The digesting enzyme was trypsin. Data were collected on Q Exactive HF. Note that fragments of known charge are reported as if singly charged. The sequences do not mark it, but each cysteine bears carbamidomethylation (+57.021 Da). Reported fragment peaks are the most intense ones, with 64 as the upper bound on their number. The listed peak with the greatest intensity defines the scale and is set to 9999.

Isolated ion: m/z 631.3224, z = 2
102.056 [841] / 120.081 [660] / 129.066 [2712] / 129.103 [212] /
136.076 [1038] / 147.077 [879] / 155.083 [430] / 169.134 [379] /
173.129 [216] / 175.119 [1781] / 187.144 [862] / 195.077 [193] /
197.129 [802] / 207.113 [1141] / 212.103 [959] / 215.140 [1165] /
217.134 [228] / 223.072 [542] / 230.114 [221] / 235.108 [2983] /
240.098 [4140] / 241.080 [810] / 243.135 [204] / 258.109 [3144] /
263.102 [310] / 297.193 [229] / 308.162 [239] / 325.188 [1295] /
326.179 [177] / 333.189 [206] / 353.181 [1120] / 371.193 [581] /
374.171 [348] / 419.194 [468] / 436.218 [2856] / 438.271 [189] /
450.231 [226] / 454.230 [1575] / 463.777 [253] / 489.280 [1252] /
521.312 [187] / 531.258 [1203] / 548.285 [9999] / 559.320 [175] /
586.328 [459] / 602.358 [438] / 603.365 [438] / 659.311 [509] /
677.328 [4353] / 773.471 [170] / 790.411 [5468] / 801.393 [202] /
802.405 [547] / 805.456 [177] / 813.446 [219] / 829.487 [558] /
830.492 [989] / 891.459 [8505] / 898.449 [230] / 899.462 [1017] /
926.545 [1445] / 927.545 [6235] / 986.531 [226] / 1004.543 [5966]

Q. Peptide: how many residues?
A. It has 10 residues.

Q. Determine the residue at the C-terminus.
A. The residue is arginine (R).

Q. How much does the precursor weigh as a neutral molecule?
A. Subtract 1.00728 from the m/z and multiply the result by 2: 1260.630 Da.

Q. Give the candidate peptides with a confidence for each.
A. EQLTLEPFER
Confidence in the match: very strong

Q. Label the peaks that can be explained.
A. y1 (175.12) | y4 (548.29) | y5 (677.33) | y6 (790.41) | y7 (891.46) | y8 (1004.54) | b2 (258.11) | b3 (371.19) | y4-17 (531.26) | y5-18 (659.31) | y8-18 (986.53) | b2-18 (240.10) | b2-17 (241.08) | b3-18 (353.18) | b4-18 (454.23) | a1 (102.06) | a2 (230.11) | int. LT-28 (187.14) | int. LT-18 (197.13) | int. LT (215.14) | int. LE (243.14) | int. EPF (374.17) | F immonium (120.08)

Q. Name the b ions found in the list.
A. b2 and b3.

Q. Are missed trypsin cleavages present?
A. No, none.

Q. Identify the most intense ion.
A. It is y4 at m/z 548.285: the last 4 residues (PFER), charge 1+.

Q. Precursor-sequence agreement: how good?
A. The theoretical value, m/z 631.3248, yields a relative error of -3.8 ppm.